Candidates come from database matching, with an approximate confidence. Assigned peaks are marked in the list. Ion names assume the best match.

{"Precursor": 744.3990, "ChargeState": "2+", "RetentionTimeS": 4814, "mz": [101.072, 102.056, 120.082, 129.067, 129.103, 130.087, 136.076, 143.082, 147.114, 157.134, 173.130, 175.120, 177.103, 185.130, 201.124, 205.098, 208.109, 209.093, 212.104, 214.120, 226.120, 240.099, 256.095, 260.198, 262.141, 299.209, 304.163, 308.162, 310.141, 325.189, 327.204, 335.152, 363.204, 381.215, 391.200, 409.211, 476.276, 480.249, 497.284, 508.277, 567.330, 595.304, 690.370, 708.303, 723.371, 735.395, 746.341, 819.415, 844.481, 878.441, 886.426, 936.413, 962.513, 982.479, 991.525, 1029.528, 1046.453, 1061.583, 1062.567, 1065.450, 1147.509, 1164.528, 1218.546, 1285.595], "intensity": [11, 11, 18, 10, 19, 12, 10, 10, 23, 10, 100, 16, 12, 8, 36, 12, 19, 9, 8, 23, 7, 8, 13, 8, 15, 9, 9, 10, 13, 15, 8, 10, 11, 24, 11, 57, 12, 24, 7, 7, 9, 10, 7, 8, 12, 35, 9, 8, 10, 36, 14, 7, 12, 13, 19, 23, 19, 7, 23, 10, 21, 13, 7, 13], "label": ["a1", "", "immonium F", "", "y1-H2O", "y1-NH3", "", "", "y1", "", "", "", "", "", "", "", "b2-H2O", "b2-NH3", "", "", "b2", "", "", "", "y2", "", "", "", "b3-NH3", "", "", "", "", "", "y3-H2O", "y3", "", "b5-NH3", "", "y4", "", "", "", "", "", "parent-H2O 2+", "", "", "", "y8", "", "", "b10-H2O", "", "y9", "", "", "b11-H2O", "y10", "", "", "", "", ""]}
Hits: {"QPTVAIGAQNVFDK": 0.98}
Modified residues: none | Theoretical neutral mass: 1486.7780 Da | Cleavages seen: 8 of 13 | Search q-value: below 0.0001 | From protein: Triosephosphate isomerase (TPI1, Q9P940) | Residues: 56-69 | Taxon: Candida albicans | Precursor neutral mass: 1486.783 Da
Further peaks fit a co-eluting peptide: SLSSEYEDVSELK (2+), giving b2 201.124; y2 260.198; y4 476.276; y6 690.370; y7 819.415; y8 982.479; y11 1285.595

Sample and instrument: The sample derives from Candida albicans. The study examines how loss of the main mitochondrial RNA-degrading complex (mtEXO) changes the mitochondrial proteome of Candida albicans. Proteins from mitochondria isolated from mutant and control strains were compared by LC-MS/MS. Experimental condition: material: isolated mitochondria; extract: FASP trypsin digest. The protein sample was treated with trypsin for digestion. Instrument used: LTQ Orbitrap Elite. Fragmentation used: HCD.